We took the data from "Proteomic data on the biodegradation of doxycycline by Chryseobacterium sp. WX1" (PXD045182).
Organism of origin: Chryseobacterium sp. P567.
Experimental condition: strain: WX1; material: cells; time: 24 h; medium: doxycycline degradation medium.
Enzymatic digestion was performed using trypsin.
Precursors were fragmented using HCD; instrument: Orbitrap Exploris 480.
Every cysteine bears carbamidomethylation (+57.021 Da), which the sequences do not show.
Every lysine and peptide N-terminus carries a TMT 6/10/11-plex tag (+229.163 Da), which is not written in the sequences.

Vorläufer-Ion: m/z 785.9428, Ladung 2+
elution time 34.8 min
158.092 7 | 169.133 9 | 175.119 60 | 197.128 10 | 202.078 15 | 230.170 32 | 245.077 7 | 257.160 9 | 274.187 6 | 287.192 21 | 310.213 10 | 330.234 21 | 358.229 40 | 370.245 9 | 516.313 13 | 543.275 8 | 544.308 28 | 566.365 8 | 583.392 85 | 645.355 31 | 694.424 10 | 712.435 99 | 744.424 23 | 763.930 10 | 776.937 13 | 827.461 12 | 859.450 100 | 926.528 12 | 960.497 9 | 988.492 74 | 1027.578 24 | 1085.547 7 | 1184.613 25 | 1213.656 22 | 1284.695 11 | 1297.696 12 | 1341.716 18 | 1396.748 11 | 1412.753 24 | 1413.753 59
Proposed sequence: GAWTVDEPVLVR (firm)
Modified residues: only the fixed ones | Precursor mass error: -0.5 ppm | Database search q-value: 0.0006 | From protein: 3,4-dihydroxy-2-butanone 4-phosphate synthase (ribB, A0A1Z3W4F4) | Neutral mass: 1569.871 Da | Residues whose order the peaks leave open: none
Assignments: 158.092 y1-NH3; 169.133 internal PV-CO; 175.119 y1; 197.128 internal PV; 230.170 tag ion; 245.077 internal DE; 257.160 y2-NH3; 274.187 y2; 287.192 b1; 310.213 internal PVL; 330.234 a2; 358.229 b2; 370.245 y3-NH3; 516.313 a3; 544.308 b3; 566.365 y5-NH3; 583.392 y5; 645.355 b4; 694.424 y6-H2O; 712.435 y6; 744.424 b5; 776.937 parent-H2O 2+; 827.461 y7; 859.450 b6; 926.528 y8; 960.497 a7; 988.492 b7; 1027.578 y9; 1085.547 b8; 1184.613 b9; 1213.656 y10; 1284.695 y11; 1297.696 b10